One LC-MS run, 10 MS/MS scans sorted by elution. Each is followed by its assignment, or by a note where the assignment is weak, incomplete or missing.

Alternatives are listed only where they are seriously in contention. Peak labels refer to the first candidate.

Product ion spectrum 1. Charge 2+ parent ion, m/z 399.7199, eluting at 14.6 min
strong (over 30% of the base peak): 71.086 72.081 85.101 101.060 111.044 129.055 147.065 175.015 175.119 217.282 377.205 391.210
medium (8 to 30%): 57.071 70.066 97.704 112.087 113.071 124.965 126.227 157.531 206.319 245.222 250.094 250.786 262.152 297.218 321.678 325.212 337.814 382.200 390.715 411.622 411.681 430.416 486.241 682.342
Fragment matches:
  175.119 y1
  262.152 y2
  486.241 y4
  321.678 y5 2+
  682.342 y6-NH3
  390.715 precursor-H2O 2+
  391.210 precursor-NH3 2+
  72.081 imm V
  112.087 imm R-NH3
First choice: VGRSHSR, 0.95
Chemical formula: C31H55N15O10 | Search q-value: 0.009 | Source protein: Ataxin 2-like (Atxn2l, A0A0U1RPL0)

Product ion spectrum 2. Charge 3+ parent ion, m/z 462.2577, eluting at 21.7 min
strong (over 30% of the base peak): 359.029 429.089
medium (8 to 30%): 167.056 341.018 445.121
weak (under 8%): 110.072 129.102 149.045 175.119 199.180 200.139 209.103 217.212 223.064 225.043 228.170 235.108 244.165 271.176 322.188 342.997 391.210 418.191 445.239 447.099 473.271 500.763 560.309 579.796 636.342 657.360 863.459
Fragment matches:
  175.119 y1
  863.459 y8
  500.763 y9 2+
  579.796 y11 2+
  636.342 y12 2+
  199.180 a2
  110.072 imm H
First choice: LISAHSSLSKGER, 0.90
Chemical formula: C58H101N19O20 | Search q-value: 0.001 | Source protein: E3 ubiquitin-protein ligase MYCBP2 (Mycbp2, Q7TPH6)

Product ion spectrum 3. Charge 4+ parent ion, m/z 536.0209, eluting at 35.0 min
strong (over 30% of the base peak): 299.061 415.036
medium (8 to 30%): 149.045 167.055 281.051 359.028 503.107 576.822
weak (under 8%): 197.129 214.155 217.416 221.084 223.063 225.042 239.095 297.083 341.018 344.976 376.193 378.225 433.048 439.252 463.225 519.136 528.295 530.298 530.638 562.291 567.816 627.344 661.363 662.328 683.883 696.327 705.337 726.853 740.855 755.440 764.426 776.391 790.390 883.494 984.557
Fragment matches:
  562.291 y5
  661.363 y6
  790.390 y7
  197.129 a2
First choice: (-17.03)-QLVGLNMDPVVCVEVGDDKK, 0.60

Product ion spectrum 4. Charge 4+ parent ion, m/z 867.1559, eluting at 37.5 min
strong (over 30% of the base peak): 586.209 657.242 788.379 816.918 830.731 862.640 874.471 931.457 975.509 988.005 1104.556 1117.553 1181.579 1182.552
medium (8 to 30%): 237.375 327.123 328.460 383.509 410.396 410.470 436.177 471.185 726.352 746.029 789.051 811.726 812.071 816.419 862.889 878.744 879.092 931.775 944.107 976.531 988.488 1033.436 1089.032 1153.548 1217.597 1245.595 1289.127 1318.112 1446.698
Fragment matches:
  874.471 y9
  975.509 y10
  1104.556 y11
  1446.698 y15
  816.419 y17 2+
  931.457 y19 2+
  988.005 y20 2+
  1089.032 y22 2+
  726.352 y22 3+
  1117.553 y23 2+
  1181.579 y25 2+
  811.726 y26 3+
  1245.595 y27 2+
  830.731 y27 3+
  1289.127 y28 2+
  878.744 y29 3+
  1033.436 b12
  471.185 b5-H2O
  586.209 b6-NH3
  657.242 b7-NH3
  862.640 precursor-H2O 4+
  862.889 precursor-NH3 4+
  816.918 y17 2+ M+1
First choice: QTGSDNAGTGSGAGAGSDITEGKGDAVETGSEVRAAGK, 0.90
Chemical formula: C136H225N45O61 | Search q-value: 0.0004 | Source protein: A-kinase anchoring protein 17A (Akap17a, A0AAA9WW07)

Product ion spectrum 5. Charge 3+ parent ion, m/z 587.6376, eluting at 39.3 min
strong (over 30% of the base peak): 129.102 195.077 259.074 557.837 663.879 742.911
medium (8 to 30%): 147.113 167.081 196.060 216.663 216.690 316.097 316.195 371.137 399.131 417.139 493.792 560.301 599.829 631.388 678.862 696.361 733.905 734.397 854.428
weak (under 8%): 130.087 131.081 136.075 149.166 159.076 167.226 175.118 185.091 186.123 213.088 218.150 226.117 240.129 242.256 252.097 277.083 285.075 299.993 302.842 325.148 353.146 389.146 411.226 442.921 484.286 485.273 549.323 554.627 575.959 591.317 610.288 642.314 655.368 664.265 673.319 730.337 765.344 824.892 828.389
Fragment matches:
  147.113 y1
  131.081 y2 2+
  631.388 y5
  316.195 y5 2+
  557.837 y9 2+
  663.879 y11 2+
  742.911 y13 2+
  277.083 b2
  129.102 y1-H2O
  130.087 y1-NH3
  549.323 y9-NH3 2+
  655.368 y11-NH3 2+
  733.905 y13-H2O 2+
  734.397 y13-NH3 2+
  213.088 b2-CH4SO
  259.074 b2-H2O
  316.097 b3-H2O
  417.139 b4-H2O
  159.076 int. GT
  484.286 int. DVRI
First choice: EM(+15.99)GTPDVRIDTRLNK, 0.90
Chemical formula: C72H125N23O26S | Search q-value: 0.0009 | Source protein: Large ribosomal subunit protein eL31 (Rpl31, P62900)

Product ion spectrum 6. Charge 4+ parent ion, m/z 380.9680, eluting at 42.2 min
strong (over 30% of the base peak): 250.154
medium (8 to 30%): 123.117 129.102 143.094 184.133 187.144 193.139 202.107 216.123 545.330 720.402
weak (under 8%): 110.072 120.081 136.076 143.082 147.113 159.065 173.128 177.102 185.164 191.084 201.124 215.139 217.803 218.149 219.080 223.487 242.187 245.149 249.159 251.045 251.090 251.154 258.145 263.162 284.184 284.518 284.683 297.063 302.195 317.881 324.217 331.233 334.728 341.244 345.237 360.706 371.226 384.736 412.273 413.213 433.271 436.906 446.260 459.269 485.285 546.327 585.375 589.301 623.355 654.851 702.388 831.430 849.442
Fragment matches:
  147.113 y1
  413.213 y3
  623.355 y5
  720.402 y6
  360.706 y6 2+
  849.442 y7
  654.851 y11 2+
  436.906 y11 3+
  129.102 y1-H2O
  258.145 y2-H2O
  702.388 y6-H2O
  831.430 y7-H2O
  185.164 a2
  110.072 imm H
First choice: VLSMLKEPPLHEK, 0.90
Chemical formula: C69H117N17O19S | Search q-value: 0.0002 | Source protein: E3 ubiquitin-protein ligase MYCBP2 (Mycbp2, Q7TPH6)

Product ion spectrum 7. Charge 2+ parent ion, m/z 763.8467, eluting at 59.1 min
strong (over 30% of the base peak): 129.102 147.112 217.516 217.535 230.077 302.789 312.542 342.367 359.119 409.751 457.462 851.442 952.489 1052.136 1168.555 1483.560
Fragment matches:
  147.112 y1
  851.442 y7
  952.489 y8
  1168.555 y10
  230.077 b2
  359.119 b3
  129.102 y1-H2O
First choice: NDESETFDVELTK, 0.90
Chemical formula: C64H99N15O28 | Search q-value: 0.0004 | Source protein: Multiple PDZ domain protein (Mpdz, Q8VBX6)

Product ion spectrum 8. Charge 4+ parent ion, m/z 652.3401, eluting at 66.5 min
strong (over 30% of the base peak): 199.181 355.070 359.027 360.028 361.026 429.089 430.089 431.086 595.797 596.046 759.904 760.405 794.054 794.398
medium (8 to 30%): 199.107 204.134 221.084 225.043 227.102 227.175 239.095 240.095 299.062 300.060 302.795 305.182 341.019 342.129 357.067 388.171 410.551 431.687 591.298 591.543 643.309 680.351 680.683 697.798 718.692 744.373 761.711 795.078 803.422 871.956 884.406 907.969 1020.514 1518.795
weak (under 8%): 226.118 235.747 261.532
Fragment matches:
  204.134 y2
  305.182 y3
  1518.795 y13
  759.904 y13 2+
  803.422 y14 2+
  871.956 y15 2+
  680.351 y19 3+
  718.692 y20 3+
  761.711 y21 3+
  794.054 y22 3+
  595.797 y22 4+
  227.175 b2
  199.181 a2
  226.118 int. GPA
  342.129 int. PED
  596.046 y22 4+ M+1
  680.683 y19 3+ M+1
  760.405 y13 2+ M+1
First choice: LIPEDGPAAHSPEQVQRLIFCTGK, 0.90
Chemical formula: C115H184N32O35S | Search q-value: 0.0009 | Source protein: 2-oxoglutarate dehydrogenase-like, mitochondrial (Ogdhl, E9Q7L0)

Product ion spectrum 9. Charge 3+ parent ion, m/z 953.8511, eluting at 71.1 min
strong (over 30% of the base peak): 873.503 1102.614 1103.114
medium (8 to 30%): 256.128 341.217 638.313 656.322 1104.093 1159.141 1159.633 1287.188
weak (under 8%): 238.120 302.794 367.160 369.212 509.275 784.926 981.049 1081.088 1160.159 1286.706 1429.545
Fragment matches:
  873.503 y16 2+
  1102.614 y20 2+
  1159.141 y21 2+
  1286.706 y24 2+
  656.322 b7
  367.160 b4-H2O
  638.313 b7-H2O
  256.128 int. PSA
  369.212 int. PSAL
  1103.114 y20 2+ M+1
  1159.633 y21 2+ M+1
First choice: GTEPSALPFVDPNARPLAPEVSIKTPR, 0.60

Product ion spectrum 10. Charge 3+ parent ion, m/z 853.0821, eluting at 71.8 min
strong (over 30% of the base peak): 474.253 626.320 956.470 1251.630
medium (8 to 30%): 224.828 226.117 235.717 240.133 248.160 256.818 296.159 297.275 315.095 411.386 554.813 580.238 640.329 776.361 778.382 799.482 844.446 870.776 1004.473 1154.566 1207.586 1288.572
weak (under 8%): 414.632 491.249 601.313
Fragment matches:
  248.160 y2
  474.253 y4
  956.470 y8
  1154.566 y10
  1251.630 y11
  626.320 y11 2+
  844.446 y16-NH3 2+
  1288.572 b13-H2O
  226.117 int. QP
  296.159 int. PPT
  580.238 int. PATYM(+15.99)
First choice: GSEPATYM(+15.99)PVSVAPPTPAWQPETK, 0.60

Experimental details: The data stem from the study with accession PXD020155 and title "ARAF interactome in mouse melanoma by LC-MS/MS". Organism of origin: Mus musculus. Recorded for this sample: strain: NRAS-mutated mouse melanoma cells; material: cultured melanoma cells; medium: HAM F-12 with 10% fetal bovine serum; extract: anti-ARAF immunoprecipitation, on-bead tryptic digest. The sample was digested using trypsin. How were the spectra acquired? On Q Exactive HF-X, using HCD.